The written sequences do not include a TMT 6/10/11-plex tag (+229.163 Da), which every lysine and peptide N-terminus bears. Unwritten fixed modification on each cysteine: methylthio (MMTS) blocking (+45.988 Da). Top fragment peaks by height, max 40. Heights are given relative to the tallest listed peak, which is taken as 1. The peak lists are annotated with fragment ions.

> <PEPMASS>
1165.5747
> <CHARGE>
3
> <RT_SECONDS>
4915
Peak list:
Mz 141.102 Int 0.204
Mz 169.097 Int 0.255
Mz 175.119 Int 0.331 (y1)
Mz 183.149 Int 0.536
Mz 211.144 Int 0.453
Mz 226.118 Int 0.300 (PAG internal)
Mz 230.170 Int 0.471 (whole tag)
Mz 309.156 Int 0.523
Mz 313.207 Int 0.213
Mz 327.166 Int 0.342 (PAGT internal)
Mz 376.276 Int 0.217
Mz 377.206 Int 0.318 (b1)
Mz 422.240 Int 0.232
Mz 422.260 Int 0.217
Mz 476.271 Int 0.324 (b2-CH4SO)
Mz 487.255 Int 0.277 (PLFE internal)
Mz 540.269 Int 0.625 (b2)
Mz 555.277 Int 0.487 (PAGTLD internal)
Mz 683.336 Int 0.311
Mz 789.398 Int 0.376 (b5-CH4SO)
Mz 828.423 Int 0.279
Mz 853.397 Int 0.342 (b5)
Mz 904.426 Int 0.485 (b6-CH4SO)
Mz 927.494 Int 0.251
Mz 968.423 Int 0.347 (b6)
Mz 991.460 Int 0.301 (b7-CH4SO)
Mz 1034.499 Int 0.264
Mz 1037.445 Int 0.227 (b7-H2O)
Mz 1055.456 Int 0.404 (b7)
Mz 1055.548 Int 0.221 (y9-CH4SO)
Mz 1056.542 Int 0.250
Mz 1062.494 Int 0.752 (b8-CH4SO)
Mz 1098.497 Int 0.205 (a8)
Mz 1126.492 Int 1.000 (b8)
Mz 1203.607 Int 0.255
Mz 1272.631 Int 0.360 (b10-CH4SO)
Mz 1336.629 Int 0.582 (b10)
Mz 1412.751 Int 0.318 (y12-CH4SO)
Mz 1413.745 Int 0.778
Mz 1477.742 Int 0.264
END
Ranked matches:
- M(ox)YPTDDSAPLPAGTLDQPLFEVIQEAM(ox)QR	fairly high
PTMs: oxidation on M1 and oxidation on M27
Formula: C150[13C]4H241N36[15N]O51S2
Theoretical neutral mass: 3493.6948 Da
Precursor mass error: +2.1 ppm
Share of listed intensity explained: 63%
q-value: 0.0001
Taxon: Mus musculus
Order taken from the database: P3-D5, P9-L10, P11-Q28

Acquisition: Taxon: Mus musculus. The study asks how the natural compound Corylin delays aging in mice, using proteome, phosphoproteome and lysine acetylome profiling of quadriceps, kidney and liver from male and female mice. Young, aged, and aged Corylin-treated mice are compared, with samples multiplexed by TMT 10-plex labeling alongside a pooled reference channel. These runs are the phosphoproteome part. Sample details: strain: C57BL/6J; material: quadriceps muscle; extract: TiO2 phosphopeptide enrichment (acetyl-lysine flow-through); sex: male; mixed groups: young, aged, aged + Corylin, pooled reference. Proteins were cut into peptides with trypsin. Data were collected on Orbitrap Fusion Lumos.